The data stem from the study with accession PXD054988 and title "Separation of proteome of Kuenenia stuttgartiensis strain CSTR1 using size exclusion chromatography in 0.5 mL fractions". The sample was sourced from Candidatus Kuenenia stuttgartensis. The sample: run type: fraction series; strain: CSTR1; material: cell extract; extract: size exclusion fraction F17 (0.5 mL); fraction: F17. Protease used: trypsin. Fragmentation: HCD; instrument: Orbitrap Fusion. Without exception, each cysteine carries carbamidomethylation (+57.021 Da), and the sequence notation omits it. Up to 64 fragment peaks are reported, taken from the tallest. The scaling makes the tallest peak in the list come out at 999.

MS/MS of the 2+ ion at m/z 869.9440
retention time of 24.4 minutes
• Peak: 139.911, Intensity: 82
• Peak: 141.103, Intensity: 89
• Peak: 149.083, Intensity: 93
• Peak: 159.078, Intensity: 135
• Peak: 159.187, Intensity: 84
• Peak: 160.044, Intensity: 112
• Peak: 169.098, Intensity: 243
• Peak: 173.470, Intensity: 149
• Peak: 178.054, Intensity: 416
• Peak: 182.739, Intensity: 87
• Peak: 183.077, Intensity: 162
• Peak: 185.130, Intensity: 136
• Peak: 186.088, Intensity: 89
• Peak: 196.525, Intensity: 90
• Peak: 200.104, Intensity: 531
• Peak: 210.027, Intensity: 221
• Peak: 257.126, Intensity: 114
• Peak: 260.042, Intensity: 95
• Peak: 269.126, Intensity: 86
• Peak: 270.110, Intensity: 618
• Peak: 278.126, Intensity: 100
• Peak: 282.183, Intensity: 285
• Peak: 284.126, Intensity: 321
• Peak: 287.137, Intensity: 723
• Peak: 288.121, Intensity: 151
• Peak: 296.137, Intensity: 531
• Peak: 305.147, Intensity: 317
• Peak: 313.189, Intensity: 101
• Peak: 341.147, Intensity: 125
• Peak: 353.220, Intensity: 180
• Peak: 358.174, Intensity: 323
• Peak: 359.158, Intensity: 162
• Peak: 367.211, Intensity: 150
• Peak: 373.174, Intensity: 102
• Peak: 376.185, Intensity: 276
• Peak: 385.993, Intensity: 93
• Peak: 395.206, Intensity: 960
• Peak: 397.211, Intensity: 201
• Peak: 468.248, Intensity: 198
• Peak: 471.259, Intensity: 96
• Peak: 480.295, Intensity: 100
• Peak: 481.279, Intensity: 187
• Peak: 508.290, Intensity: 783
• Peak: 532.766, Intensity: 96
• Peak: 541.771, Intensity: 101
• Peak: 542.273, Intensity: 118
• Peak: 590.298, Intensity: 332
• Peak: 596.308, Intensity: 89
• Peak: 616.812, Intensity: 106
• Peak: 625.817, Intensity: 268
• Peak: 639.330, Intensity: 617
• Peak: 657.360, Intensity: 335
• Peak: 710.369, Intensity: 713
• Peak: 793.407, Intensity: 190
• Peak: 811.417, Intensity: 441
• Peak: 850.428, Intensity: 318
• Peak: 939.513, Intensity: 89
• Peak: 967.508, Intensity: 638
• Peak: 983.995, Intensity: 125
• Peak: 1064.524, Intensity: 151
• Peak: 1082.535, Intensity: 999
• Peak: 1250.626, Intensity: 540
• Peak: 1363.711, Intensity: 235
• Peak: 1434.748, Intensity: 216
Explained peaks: 305.147 y3 +QGT, 376.185 y4 +A, 657.360 y7 +PAL, 159.078 b2 +AS, 296.137 b3 +H, 395.206 b4 +V, 508.290 b5 +I, 639.330 b6 +M, 710.369 b7 +A, 811.417 b8 +T, 967.508 b10 +GV, 1082.535 b11 +D, 541.771 b11++, 590.298 b12++ +P, 1250.626 b13 +A, 625.817 b13++, 1363.711 b14 +L, 1434.748 b15 +A, 287.137 y3-H2O, 288.121 y3-NH3, 358.174 y4-H2O, 359.158 y4-NH3, 471.259 y5-H2O, 278.126 b3-H2O, 793.407 b8-H2O, 850.428 b9-H2O, 1064.524 b11-H2O, 532.766 b11-H2O++, 616.812 b13-H2O++, 367.211 a4, 480.295 a5, 939.513 a10, 141.103 internal PA-CO, 169.098 internal PA, 185.130 internal AL, 186.088 internal QG, 200.104 internal AQ, 257.126 internal AQG, 282.183 internal PAL, 284.126 internal DPA, 313.189 internal LAQ, 353.220 internal PALA, 373.174 internal TGVD, 397.211 internal DPAL, 481.279 internal PALAQ, 542.273 b11++ iso1
Possible sequences:
1. ASHVIMATGVDPALAQGT 99%
Modifications: none
Elemental formula: C74H123N21O25S
Theoretical neutral mass: 1737.8720 Da
Cleavages seen: 13 of 17